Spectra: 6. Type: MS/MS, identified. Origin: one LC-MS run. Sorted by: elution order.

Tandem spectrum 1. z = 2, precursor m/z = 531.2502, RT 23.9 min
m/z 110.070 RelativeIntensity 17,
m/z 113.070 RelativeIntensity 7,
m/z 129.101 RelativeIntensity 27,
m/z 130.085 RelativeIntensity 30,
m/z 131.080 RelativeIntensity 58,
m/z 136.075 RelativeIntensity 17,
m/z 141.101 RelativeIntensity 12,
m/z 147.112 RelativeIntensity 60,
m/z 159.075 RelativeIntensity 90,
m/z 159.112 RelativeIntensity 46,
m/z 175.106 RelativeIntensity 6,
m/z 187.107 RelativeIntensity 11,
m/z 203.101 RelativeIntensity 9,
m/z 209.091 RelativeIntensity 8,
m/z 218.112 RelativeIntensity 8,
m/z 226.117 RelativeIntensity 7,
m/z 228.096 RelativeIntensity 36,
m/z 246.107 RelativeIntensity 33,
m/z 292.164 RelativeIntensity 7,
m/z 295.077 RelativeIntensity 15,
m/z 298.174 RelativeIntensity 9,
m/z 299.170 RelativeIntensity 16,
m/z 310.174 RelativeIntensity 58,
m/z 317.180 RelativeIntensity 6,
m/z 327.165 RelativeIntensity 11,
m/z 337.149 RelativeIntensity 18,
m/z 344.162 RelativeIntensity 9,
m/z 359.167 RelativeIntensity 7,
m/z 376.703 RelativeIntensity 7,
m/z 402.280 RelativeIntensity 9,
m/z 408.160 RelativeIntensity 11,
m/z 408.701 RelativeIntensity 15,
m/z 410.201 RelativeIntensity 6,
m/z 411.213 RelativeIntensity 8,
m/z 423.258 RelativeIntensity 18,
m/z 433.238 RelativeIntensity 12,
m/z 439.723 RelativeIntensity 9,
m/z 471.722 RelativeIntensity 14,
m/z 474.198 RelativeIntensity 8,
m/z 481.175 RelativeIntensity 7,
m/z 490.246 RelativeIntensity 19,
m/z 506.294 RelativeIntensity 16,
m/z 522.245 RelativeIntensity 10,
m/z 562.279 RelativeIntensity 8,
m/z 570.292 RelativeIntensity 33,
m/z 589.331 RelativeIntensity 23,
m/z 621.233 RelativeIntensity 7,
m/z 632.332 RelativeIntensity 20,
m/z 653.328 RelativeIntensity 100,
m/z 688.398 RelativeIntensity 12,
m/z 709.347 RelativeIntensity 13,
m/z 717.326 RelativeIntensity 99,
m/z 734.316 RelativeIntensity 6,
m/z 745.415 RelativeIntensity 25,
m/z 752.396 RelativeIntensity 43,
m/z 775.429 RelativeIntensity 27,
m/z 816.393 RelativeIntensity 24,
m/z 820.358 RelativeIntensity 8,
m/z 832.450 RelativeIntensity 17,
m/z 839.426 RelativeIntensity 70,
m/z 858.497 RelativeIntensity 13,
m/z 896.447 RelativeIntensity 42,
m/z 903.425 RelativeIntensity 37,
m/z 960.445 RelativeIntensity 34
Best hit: TGSVM(+15.99)M(+15.99)LYK
Est. probability: 0.99
Chemical formula: C45H76N10O15S2
Theoretical neutral mass: 1060.4933 Da
Protein: Aminopeptidase N (Fjoh_1551, A5FJN6)
Assignments: 653.328 [y5-CH4SO]; 717.326 [y5]; 159.075 [b2]; 839.426 [y7-CH4SO]; 147.112 [y1]; 310.174 [y2]; 131.080 [a2]; 159.112 [int. SV-CO]; 752.396 [y6-CH4SO]; 896.447 [y8-CH4SO]; 903.425 [y7]; 228.096 [b3-H2O]; 960.445 [y8]; 570.292 [y4]; 246.107 [b3]; 130.085 [y1-NH3]; 129.101 [y1-H2O]; 816.393 [y6]; 423.258 [y3]; 136.075 [immonium Y]; 506.294 [y4-CH4SO]; 408.701 [y6++]; 295.077 [int. M(+15.99)M(+15.99)]; 471.722 [y8-H2O++]; 327.165 [b4-H2O]; 187.107 [int. SV]; 408.160 [int. M(+15.99)M(+15.99)L]; 522.245 [p-H2O++]; 218.112 [a3]; 474.198 [b5-H2O]; 481.175 [int. SVM(+15.99)M(+15.99)]; 292.164 [y2-H2O]; 359.167 [y5++]; 376.703 [y6-CH4SO++]; 621.233 [b6-H2O]; 734.316 [b7-H2O]
Likely also present: TTLIDDKVR (2+), giving 203.101 [b2]; 402.280 [y3]; 632.332 [y5]; 745.415 [y6]; 858.497 [y7]

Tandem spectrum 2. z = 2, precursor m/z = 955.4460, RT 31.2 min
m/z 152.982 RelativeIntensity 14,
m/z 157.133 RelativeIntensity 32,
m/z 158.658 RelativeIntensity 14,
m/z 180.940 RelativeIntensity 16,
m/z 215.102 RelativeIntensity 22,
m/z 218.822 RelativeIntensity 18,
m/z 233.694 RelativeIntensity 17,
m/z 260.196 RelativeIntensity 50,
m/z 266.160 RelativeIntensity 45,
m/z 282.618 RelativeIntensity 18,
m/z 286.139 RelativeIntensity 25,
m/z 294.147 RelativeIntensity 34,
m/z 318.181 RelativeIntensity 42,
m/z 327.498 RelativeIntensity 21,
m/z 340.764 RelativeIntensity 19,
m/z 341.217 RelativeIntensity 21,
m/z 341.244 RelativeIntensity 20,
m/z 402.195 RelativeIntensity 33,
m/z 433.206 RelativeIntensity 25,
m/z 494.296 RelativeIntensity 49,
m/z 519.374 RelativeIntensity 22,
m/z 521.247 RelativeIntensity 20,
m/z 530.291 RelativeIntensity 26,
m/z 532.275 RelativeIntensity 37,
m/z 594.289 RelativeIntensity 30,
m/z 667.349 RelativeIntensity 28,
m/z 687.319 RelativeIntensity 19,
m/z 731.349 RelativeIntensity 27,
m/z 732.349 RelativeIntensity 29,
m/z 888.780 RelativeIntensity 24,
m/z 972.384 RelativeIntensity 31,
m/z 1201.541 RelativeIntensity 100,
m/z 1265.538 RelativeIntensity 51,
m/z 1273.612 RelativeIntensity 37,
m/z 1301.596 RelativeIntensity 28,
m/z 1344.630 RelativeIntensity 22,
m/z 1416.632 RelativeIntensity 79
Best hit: VDLGFIGSC(+57.02)MVHKGDM(+15.99)K
Est. probability: 0.90
Chemical formula: C81H132N22O25S3
Theoretical neutral mass: 1908.8896 Da
Protein: Aconitase (Fjoh_1951, A5FII7)
Assignments: 1201.541 [y11-CH4SO]; 1265.538 [y11]; 532.275 [b5]; 294.147 [y2]; 402.195 [y4-CH4SO]; 594.289 [y5]; 667.349 [y6-CH4SO]; 731.349 [y6]; 530.291 [y5-CH4SO]; 215.102 [b2]

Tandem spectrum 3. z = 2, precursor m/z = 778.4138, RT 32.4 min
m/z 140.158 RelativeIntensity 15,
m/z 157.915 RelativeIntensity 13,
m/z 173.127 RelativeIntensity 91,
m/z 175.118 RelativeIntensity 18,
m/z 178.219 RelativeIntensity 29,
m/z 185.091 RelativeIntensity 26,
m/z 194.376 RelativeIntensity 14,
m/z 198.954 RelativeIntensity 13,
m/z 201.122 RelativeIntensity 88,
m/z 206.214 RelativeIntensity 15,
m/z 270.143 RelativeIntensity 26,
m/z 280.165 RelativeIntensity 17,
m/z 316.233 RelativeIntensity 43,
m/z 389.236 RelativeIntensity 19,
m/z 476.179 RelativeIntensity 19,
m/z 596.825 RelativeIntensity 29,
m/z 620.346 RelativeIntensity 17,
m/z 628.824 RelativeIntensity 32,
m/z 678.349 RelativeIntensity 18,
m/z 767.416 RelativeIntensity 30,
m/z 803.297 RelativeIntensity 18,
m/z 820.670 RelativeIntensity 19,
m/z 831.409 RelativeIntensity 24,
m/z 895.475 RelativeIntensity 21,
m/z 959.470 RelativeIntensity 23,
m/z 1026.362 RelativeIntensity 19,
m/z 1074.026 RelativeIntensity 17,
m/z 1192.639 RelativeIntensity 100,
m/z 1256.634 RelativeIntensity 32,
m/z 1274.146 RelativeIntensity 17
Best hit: SIVPSIQFAM(+15.99)YKR
Est. probability: 0.90
Chemical formula: C71H114N18O19S
Theoretical neutral mass: 1554.8228 Da
Protein: AB hydrolase-1 domain-containing protein (Fjoh_4027, A5FCM6)
Assignments: 1192.639 [y10-CH4SO]; 173.127 [a2]; 201.122 [b2]; 628.824 [y10++]; 1256.634 [y10]; 767.416 [y6-CH4SO]; 596.825 [y10-CH4SO++]; 831.409 [y6]; 959.470 [y7]; 895.475 [y7-CH4SO]; 175.118 [y1]; 678.349 [y11++]; 620.346 [y5-CH4SO]

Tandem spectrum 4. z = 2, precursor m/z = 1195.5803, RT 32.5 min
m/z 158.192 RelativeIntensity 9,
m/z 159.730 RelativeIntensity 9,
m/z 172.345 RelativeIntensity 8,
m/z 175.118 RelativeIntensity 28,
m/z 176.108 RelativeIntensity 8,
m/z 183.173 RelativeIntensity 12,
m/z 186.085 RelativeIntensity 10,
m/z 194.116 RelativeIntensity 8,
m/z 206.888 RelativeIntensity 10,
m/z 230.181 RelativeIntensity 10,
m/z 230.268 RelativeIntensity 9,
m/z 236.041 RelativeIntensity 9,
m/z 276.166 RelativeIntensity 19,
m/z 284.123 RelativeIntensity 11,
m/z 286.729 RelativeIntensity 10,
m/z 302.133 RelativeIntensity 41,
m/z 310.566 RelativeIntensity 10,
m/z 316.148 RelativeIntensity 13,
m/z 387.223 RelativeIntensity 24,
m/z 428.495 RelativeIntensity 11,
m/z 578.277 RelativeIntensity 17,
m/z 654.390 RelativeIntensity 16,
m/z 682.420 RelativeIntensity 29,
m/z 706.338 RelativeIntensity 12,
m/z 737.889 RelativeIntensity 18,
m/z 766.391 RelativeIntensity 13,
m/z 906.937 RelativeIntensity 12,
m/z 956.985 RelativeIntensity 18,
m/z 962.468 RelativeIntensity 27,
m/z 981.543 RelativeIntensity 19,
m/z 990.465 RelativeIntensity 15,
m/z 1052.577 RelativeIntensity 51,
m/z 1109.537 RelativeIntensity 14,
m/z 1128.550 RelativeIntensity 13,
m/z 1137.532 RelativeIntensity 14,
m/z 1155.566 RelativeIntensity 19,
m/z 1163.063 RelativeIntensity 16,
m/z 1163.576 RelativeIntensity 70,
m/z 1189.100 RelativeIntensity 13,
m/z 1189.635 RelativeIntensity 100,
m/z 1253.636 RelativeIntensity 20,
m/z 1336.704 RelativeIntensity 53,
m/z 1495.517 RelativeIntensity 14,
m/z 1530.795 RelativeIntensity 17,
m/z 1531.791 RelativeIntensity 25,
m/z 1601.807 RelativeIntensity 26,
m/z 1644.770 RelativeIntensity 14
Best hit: VSDIYFAGHFHANNAPM(+15.99)ILTR
Est. probability: 0.90
Chemical formula: C108H160N30O30S
Theoretical neutral mass: 2389.1637 Da
Protein: Saccharopine dehydrogenase [NAD(+), L-lysine-forming] (Fjoh_4787, A5FAH7)
Assignments: 1189.635 [y11-CH4SO]; 1336.704 [y12-CH4SO]; 1052.577 [y10-CH4SO]; 302.133 [b3]; 682.420 [y6-CH4SO]; 175.118 [y1]; 962.468 [a9]; 1531.791 [y14-CH4SO 13C]; 1253.636 [y11]; 276.166 [y2]; 981.543 [y9-CH4SO]; 578.277 [b5]; 1530.795 [y14-CH4SO]; 990.465 [b9]; 1137.532 [b10]; 1109.537 [a10]; 316.148 [int. SDI]; 284.123 [b3-H2O]

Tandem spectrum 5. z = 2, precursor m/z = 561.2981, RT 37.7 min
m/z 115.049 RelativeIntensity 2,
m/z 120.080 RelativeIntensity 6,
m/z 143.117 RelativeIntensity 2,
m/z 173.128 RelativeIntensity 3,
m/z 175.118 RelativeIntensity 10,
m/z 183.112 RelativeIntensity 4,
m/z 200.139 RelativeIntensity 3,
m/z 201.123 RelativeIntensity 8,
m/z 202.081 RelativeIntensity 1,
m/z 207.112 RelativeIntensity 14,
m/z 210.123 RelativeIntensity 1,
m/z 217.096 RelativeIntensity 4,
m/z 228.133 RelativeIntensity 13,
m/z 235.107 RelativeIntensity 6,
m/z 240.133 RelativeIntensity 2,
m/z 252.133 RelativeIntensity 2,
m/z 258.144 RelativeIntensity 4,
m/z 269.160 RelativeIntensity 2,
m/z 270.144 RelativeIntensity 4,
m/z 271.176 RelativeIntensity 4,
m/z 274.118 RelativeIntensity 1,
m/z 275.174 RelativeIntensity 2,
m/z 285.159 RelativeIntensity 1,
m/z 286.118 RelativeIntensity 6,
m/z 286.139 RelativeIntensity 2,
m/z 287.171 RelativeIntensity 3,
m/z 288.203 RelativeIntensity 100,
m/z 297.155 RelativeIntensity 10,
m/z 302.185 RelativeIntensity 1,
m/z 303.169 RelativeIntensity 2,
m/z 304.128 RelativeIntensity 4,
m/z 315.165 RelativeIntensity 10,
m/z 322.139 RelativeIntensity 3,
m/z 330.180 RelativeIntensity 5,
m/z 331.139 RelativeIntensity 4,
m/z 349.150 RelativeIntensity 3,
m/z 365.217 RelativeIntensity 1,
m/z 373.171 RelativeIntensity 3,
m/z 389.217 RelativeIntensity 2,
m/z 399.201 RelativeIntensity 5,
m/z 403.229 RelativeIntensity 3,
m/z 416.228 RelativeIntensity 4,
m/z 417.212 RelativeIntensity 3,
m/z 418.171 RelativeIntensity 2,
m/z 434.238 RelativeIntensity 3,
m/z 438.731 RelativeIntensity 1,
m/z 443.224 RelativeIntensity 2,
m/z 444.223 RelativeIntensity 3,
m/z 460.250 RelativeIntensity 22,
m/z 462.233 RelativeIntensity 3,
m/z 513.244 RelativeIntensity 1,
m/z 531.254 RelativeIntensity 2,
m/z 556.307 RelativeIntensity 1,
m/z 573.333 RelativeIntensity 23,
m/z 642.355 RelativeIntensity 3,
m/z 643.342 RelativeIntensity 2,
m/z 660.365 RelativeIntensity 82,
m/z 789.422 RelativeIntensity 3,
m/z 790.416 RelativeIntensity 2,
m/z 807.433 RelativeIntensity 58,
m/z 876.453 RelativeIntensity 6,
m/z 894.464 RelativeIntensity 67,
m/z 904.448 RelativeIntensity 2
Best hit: GGLSFSLGDIR
Est. probability: 0.99
Chemical formula: C49H80N14O16
Theoretical neutral mass: 1120.5877 Da
Protein: DNA-directed RNA polymerase subunit beta' (rpoC, A5FIJ4)
Assignments: 288.203 [y2]; 660.365 [y6]; 894.464 [y8]; 807.433 [y7]; 573.333 [y5]; 460.250 [y4]; 207.112 [int. SF-CO]; 228.133 [b3]; 315.165 [b4]; 175.118 [y1]; 297.155 [b4-H2O]; 201.123 [int. LS]; 876.453 [y8-H2O]; 235.107 [int. SF]; 120.080 [immonium F]; 183.112 [int. LS-H2O]; 304.128 [int. SFS-H2O]; 217.096 [int. SF-H2O]; 258.144 [int. GLS]; 271.176 [y2-NH3]; 173.128 [int. LS-CO]; 434.238 [a5]; 403.229 [y3]; 462.233 [b5]; 789.422 [y7-H2O]; 200.139 [a3]; 322.139 [int. SFS]; 444.223 [b5-H2O]; 373.171 [int. SLGD]; 287.171 [y5++]; 642.355 [y6-H2O]; 531.254 [b6-H2O]; 643.342 [y6-NH3]; 443.224 [y4-NH3]; 286.139 [int. LGD]; 115.049 [b2]; 240.133 [int. GLS-H2O]; 438.731 [y8-H2O++]; 210.123 [b3-H2O]; 556.307 [y5-NH3]

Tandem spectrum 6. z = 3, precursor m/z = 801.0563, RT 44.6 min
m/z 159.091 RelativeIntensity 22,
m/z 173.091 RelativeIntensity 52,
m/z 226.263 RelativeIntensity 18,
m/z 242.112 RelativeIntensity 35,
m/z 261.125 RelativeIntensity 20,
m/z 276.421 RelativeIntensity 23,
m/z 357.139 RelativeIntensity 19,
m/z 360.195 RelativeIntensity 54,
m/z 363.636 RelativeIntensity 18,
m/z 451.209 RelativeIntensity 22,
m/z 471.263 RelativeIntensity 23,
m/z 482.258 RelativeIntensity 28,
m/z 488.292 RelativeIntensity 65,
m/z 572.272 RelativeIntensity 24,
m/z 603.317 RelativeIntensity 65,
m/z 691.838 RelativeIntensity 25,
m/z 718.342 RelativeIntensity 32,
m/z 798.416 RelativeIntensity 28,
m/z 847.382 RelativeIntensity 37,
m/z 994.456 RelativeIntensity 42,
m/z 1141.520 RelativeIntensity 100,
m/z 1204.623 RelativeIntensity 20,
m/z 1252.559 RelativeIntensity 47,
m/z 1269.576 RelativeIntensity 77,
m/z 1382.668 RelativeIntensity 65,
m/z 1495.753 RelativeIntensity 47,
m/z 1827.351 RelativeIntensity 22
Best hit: TASTGEIM(+15.99)VLIQFFEDDKANR
Est. probability: 0.99
Chemical formula: C104H165N27O36S
Theoretical neutral mass: 2400.1631 Da
Protein: RNA methyltransferase, TrmA family (Fjoh_2500, A5FGZ1)
Assignments: 1141.520 [y9]; 1269.576 [y10]; 1382.668 [y11]; 488.292 [y4]; 603.317 [y5]; 360.195 [y3]; 173.091 [b2]; 1495.753 [y12]; 1252.559 [y10-NH3]; 994.456 [y8]; 847.382 [y7]; 242.112 [b3-H2O]; 718.342 [y6]; 691.838 [y11++]; 471.263 [y4-NH3]; 261.125 [int. IM(+15.99)]

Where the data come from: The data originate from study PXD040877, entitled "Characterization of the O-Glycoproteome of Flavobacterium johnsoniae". The sample analysed here came from Flavobacterium johnsoniae UW101. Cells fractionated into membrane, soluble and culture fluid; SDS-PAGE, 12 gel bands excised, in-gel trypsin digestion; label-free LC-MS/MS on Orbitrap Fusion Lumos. Conditions of this sample: strain: UW101; material: soluble fraction; extract: SDS-PAGE gel bands, trypsin digest. Digestion: trypsin. What were the spectra measured on? Orbitrap Fusion Lumos.